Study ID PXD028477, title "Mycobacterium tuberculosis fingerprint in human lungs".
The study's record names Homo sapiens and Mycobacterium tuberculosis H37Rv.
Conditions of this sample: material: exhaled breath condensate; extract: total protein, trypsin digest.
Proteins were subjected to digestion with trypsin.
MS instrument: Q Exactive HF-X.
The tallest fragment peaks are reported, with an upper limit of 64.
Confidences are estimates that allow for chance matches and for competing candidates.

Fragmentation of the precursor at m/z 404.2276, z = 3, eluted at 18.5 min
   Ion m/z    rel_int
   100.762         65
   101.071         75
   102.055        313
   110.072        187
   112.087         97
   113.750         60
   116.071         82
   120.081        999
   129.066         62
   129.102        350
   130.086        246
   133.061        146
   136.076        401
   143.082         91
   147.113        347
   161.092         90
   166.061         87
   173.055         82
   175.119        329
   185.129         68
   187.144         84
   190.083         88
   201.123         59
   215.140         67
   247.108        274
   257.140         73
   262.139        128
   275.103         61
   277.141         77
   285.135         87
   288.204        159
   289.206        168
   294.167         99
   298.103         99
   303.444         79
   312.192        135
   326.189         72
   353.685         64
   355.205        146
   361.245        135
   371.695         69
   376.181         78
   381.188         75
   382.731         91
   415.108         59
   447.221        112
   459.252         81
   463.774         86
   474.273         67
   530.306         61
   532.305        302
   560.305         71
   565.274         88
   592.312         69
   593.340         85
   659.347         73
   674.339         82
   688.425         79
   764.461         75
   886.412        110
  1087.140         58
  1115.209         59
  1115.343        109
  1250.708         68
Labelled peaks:
m/z 110.072: imm(H)
m/z 112.087: imm(R-NH3)
m/z 120.081: imm(F)
m/z 129.102: y1-H2O
m/z 130.086: y1-NH3
m/z 147.113: y1
m/z 257.140: a2
m/z 262.139: y2
m/z 285.135: b2
m/z 326.189: b5²⁺
m/z 355.205: y9³⁺
m/z 376.181: y3
m/z 382.731: b6²⁺
m/z 447.221: y4
m/z 463.774: y8²⁺
m/z 532.305: y9²⁺
m/z 560.305: y5
m/z 764.461: b6
Rank 1: FHRPILANDK, probability 99%
Modifications: none
Chemical formula: C55H87N17O14
Mass error: -0.7 ppm
Matched intensity: 42%
Backbone bonds with an ion: 7 of 9
Protein's organism: Mycobacterium tuberculosis